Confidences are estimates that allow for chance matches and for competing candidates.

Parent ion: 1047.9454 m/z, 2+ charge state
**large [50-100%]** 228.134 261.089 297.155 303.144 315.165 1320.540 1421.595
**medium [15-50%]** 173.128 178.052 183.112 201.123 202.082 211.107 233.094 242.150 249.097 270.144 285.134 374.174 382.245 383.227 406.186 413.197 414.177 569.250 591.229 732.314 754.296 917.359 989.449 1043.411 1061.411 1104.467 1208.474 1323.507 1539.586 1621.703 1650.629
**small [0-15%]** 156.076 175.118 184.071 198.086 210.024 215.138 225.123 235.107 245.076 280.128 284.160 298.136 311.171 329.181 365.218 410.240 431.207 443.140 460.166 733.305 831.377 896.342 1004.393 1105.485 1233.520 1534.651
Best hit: INSLQSEDFGSYYC[Carbamidomethyl]QHF
Certainty: 99%
Mods: carbamidomethylation on C14
Formula: C93H127N23O31S
Theoretical neutral mass: 2093.8789 Da
Bond coverage: 12 of 16
Labelled peaks:
173.13  SL-CO internal
183.11  SL-H2O internal
184.07  NS-H2O internal
201.12  SL internal
202.08  NS internal
211.11  b2-NH3
228.13  b2
242.15  LQ internal
245.08  ED internal
285.13  y2-H2O
297.16  b3-H2O
298.14  b3-NH3
303.14  y2
311.17  SLQ-H2O internal
315.17  b3
329.18  SLQ internal
410.24  b4-H2O
414.18  y3-NH3
431.21  y3
460.17  QSED internal
591.23  y4
754.30  y5
917.36  y6
1004.39  y7
1061.41  y8
1208.47  y9
1323.51  y10
1539.59  y12

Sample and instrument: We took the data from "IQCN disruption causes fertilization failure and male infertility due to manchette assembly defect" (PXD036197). The sample was sourced from Mus musculus. The study examines how loss of the IQ-motif protein IQCN causes sperm head defects and fertilization failure. Calmodulin was immunoprecipitated from testes of wild-type and Iqcn knockout mice (two per group) and co-precipitated proteins were quantified label-free by LC-MS to find calmodulin-binding proteins altered by IQCN loss. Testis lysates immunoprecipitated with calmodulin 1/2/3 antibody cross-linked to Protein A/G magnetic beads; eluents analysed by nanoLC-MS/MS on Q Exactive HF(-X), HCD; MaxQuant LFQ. Recorded for this sample: strain: C57BL/6J; material: testis; time: 8 weeks of age; extract: calmodulin immunoprecipitation eluate. Proteolysis: trypsin. Measured on Q Exactive HF. Multiply charged fragments may be listed at their singly charged m/z, since the data were charge-deconvoluted.